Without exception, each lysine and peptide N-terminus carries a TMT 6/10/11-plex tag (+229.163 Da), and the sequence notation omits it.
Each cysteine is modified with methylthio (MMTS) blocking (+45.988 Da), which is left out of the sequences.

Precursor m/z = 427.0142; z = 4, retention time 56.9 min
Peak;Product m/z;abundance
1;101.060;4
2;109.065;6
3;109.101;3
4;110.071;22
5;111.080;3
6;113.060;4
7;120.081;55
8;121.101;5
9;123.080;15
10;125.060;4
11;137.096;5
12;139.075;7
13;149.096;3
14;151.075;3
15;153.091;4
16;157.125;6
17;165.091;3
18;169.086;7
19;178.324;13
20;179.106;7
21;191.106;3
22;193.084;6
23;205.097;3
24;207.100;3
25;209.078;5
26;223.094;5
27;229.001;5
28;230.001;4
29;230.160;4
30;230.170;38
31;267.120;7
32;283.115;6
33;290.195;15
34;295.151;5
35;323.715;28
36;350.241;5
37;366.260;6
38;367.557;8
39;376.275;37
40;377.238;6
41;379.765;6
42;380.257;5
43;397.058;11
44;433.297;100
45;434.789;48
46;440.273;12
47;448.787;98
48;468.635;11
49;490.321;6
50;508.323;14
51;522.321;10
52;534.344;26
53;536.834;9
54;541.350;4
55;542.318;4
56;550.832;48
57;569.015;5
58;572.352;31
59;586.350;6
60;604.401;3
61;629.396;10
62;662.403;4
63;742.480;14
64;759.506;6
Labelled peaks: [(110.071, "Imm-H"), (120.081, "Imm-F"), (205.097, "internal FG"), (230.170, "intact tag"), (323.715, "b3^2"), (367.557, "b7^3"), (376.275, "y1"), (377.238, "b1"), (380.257, "b4^2"), (433.297, "y2"), (440.273, "b5-NH3^2"), (448.787, "b5^2"), (490.321, "b2"), (522.321, "b6^2"), (534.344, "y3"), (542.318, "b7-NH3^2"), (550.832, "b7^2"), (569.015, "precursor^3"), (586.350, "b8^2"), (629.396, "b3-NH3"), (662.403, "y5"), (742.480, "b4-NH3"), (759.506, "b4")]
Best match: FIRIHFGATGK (confidence 99%)
Mods: only the fixed ones; Elemental formula: C75[13C]8H131N19[15N]2O17; Calculated mass: 1704.0241 Da; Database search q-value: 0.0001

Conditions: The origin of the sample is Mus musculus. The protein sample was treated with trypsin for digestion. The spectra were recorded on Orbitrap Fusion Lumos.